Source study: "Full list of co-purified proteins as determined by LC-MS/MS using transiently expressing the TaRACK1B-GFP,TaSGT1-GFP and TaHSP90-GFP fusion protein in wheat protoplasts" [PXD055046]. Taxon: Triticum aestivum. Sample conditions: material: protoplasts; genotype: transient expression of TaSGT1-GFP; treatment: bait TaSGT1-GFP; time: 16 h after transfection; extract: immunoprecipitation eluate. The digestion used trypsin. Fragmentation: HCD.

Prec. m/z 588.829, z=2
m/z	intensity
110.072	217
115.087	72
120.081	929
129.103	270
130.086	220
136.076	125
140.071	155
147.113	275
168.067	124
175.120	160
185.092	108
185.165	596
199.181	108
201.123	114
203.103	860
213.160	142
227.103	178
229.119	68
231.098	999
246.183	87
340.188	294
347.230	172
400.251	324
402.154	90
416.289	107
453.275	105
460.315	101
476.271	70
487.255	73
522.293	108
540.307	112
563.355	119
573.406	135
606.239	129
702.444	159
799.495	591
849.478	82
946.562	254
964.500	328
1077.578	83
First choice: TEFPELLSIK (0.99)
Mods: none
Theoretical neutral mass: 1175.6438 Da
Bonds covered: 6 of 9
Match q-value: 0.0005
Measured neutral mass: 1175.643 Da
Residues whose order the peaks leave open: T1-E2, E5-L6, S8-I9
Marked peaks:
110.072	217	?
115.087	72	?
120.081	929	imm(F)
129.103	270	y1-H2O
130.086	220	y1-NH3
136.076	125	?
140.071	155	?
147.113	275	y1
168.067	124	?
175.120	160	?
185.092	108	?
185.165	596	?
199.181	108	?
201.123	114	internal LS
203.103	860	a2
213.160	142	?
227.103	178	internal PE
229.119	68	?
231.098	999	b2
246.183	87	?
340.188	294	internal PEL
347.230	172	y3
400.251	324	y7^2
402.154	90	?
416.289	107	?
453.275	105	internal PELL
460.315	101	y4
476.271	70	?
487.255	73	internal FPEL
522.293	108	?
540.307	112	internal PELLS
563.355	119	?
573.406	135	?
606.239	129	?
702.444	159	y6
799.495	591	y7
849.478	82	?
946.562	254	y8
964.500	328	?
1077.578	83	?